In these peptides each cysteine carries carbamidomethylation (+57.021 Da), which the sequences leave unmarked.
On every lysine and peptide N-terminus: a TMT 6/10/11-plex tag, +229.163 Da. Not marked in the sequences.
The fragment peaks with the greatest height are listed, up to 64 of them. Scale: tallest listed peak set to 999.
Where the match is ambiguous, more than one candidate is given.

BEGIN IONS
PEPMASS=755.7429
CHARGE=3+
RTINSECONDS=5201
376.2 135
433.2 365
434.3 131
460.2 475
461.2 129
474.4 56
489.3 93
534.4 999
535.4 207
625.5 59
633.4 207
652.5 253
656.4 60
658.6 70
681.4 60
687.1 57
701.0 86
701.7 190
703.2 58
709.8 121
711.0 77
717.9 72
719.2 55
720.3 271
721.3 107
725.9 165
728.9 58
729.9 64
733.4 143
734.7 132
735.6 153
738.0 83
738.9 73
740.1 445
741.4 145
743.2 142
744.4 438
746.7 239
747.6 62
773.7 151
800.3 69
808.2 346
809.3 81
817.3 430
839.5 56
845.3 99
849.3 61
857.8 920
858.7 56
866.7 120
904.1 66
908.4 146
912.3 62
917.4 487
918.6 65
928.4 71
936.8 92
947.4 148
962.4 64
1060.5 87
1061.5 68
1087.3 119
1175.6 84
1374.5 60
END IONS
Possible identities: {"MVPGFWLNEGGQSVTGK": "99%"}
Molecular formula: C97[13C]8H163N23[15N]2O28S
Monoisotopic mass: 2264.2029 Da
Error: +1.7 ppm
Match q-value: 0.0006
Source protein: FGGY carbohydrate kinase domain-containing protein (Fggy, A2AJL3)
Location: 321-337
Measured neutral mass: 2264.207 Da
Explained peaks: 376.2 -> y1 | 433.2 -> y2 | 534.4 -> y3 | 633.4 -> y4 | 720.3 -> y5 | 962.4 -> y8 | 460.2 -> b2 | 947.4 -> b6 | 1060.5 -> b7 | 652.5 -> b9^2 | 709.8 -> b11^2 | 773.7 -> b12^2 | 817.3 -> b13^2 | 866.7 -> b14^2 | 917.4 -> b15^2 | 808.2 -> b13-18^2 | 733.4 -> a5 | 434.3 -> y2 13C | 461.2 -> b2 13C | 535.4 -> y3 13C | 721.3 -> y5 13C | 1061.5 -> b7 13C

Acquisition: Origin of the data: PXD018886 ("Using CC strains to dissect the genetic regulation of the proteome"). The origin of the sample is Mus musculus. Liver proteomes from male and female mice of 58 Collaborative Cross inbred strains were profiled to study genetic and sex regulation of protein abundance and map protein QTLs. Samples were multiplexed in twelve TMT11plex sets with a pooled reference channel, each fractionated before LC-MS/MS. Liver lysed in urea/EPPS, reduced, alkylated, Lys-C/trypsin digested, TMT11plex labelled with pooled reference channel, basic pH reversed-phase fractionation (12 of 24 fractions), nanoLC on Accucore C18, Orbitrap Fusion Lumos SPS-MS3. Sample conditions: material: liver; strain: Collaborative Cross inbred strains (mixed); mixed: 10 Collaborative Cross mice of both sexes plus pooled reference channel. Protein cleavage by trypsin. Spectra from Orbitrap Fusion Lumos, fragmentation method CID. Low-resolution MS/MS; allow 0.5 m/z on fragment masses.